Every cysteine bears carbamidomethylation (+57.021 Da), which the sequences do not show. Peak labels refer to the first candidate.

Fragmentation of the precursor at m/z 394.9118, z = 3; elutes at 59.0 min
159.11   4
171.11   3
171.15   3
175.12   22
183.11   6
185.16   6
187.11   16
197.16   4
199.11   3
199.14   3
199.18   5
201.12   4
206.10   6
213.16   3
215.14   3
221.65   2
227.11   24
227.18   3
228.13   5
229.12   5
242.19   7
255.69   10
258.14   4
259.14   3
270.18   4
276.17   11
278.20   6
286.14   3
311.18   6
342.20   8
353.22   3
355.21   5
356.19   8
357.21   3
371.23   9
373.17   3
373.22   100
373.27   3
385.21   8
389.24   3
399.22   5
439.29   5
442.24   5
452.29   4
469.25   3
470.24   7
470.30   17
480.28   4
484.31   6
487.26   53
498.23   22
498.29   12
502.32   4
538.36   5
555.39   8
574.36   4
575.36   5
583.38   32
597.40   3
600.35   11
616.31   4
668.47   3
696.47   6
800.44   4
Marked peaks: 171.11 -> int(PT-CO); 175.12 -> y1; 185.16 -> int(VL-CO); 187.11 -> y3++; 199.11 -> int(PT); 199.18 -> int(LL-CO); 201.12 -> int(EV-CO); 213.16 -> int(VL); 227.18 -> int(LL); 228.13 -> int(LN); 229.12 -> int(EV); 242.19 -> b2; 258.14 -> int(KE); 259.14 -> y2-NH3; 276.17 -> y2; 342.20 -> int(EVL); 353.22 -> b3-H2O; 355.21 -> y3-H2O; 356.19 -> y3-NH3; 357.21 -> y9+++; 371.23 -> b3; 373.22 -> y3; 389.24 -> precursor-NH3+++; 452.29 -> b4-H2O; 469.25 -> y4-H2O; 470.24 -> y4-NH3; 470.30 -> b4; 487.26 -> y4; 555.39 -> a5; 583.38 -> b5; 600.35 -> y5; 668.47 -> a6; 696.47 -> b6
Peptide call: LKEVLLNPTR
Chance of being right: 0.99
Close rivals: none
Molecular formula: C53H95N15O15; Monoisotopic mass: 1181.7132 Da; Mass error: +0.3 ppm; Share of listed intensity explained: 67%; Neutral mass: 1181.714 Da; Stretches of unproven order: none

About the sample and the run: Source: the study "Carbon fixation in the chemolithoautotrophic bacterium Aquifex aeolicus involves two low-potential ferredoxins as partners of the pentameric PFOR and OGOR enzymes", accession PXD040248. Sampled organism(s): Aquifex aeolicus. Cleaved with trypsin. Acquired on Q Exactive with HCD.